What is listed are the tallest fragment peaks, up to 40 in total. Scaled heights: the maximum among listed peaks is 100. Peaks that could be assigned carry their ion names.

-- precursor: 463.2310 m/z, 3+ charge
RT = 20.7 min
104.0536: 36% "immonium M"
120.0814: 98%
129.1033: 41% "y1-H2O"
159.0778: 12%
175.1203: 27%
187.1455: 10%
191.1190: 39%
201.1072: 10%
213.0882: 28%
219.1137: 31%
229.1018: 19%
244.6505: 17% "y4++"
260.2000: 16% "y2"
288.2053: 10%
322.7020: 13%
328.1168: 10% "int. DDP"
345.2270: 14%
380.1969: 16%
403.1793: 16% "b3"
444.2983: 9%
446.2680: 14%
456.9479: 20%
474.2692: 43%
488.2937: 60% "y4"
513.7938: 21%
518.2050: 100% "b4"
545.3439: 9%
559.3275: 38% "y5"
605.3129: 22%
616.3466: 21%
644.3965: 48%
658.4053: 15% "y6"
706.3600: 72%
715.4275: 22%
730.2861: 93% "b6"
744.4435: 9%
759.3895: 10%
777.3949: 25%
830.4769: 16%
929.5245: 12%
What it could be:
#1 RMDDPDVAPMLK (0.99)
Elemental formula: C58H98N16O19S2; Calculated monoisotopic mass: 1386.6636 Da; Intensity explained: 39%; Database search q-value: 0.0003; Measured neutral mass: 1386.671 Da; Stretches of unproven order: R1-D3, P5-D6, P9-M10, L11-K12
Likely co-fragmented peptide: FATMGELR (2+, m/z 462.74): y1 175.1203, b2 219.1137, y2 288.2053, y4 474.2692, y5 605.3129, y6 706.3600, y7 777.3949

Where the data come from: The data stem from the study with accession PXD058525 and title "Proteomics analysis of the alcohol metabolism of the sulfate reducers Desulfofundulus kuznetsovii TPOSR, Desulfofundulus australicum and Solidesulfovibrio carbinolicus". The sample: material: cells; genotype: wild type; treatment: electron donor: ethanol; dose: 20 mM; medium: sulfate basal medium with cobalt and vitamin B12; time: mid-exponential phase. Digested with trypsin. Fragmentation by HCD; spectra measured on Orbitrap Exploris 480.